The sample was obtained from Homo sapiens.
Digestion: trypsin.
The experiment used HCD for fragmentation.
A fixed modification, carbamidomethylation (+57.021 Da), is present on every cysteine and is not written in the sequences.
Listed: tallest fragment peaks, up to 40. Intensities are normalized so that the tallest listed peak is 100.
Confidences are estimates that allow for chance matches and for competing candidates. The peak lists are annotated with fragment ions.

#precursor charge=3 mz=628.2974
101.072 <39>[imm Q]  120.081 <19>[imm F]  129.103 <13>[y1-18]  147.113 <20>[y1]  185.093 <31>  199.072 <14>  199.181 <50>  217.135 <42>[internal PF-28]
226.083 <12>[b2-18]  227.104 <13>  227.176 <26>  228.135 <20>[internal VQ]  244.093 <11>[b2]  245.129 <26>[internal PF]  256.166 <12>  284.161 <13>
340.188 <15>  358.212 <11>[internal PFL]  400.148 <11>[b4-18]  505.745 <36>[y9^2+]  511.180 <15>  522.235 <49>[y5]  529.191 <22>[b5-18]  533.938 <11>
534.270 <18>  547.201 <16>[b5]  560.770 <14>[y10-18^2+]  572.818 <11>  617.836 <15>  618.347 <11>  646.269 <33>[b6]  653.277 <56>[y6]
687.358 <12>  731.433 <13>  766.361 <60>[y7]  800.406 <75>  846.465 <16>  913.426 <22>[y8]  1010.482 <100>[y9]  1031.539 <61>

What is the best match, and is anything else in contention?
ENSSEVVQPFLMGCGTK, confident

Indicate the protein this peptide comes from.
Protein MON2 homolog (MON2, Q7Z3U7), residues 62 to 78.

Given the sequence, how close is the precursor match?
The deviation from the calculated m/z of 628.2940 is +5.5 ppm.

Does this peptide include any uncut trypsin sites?
No, none.